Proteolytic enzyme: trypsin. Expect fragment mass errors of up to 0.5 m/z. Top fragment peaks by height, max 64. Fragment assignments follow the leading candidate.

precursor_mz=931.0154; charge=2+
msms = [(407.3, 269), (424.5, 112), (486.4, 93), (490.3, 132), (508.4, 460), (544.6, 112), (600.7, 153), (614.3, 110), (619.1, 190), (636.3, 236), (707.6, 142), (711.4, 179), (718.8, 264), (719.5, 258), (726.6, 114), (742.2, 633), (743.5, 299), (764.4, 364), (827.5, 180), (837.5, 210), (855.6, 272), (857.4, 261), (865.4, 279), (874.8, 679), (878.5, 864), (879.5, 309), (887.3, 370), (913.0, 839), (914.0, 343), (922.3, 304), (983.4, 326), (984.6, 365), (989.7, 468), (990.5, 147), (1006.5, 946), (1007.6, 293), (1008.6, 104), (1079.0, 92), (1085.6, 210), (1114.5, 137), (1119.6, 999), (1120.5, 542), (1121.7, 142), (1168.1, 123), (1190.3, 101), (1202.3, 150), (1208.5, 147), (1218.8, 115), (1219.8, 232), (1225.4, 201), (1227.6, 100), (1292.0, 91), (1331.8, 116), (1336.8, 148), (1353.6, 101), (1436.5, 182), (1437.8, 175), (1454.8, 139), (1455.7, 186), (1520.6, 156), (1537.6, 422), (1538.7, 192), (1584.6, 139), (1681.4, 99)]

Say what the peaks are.
1119.6 y9
1006.5 y8
878.5 y7
874.8 y14++
742.2 b6
1120.5 y9 isotope
508.4 y4
1537.6 y12
764.4 y6
983.4 b8
879.5 y7 isotope
922.3 precursor-H2O++
1007.6 y8 isotope
855.6 b7
407.3 y3 or b4-H2O
718.8 y11++
636.3 y5
837.5 b7-H2O
1538.7 y12 isotope
1436.5 y11 or b12-H2O
1437.8 b12-NH3
1336.8 b11-NH3
1208.5 b10-NH3
1454.8 b12
490.3 y4-H2O
1218.8 y10
1353.6 b11

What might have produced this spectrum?
LPLTW(diox)VLQNQQTFLK (confidence 0.90)

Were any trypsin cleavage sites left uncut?
None were missed.

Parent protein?
Transformation/transcription domain-associated protein (TRRAP, Q9Y4A5), residues 1171 to 1185.

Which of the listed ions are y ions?
y4, y5, y6, y7, y8, y9, y10, y11, y12 and y14.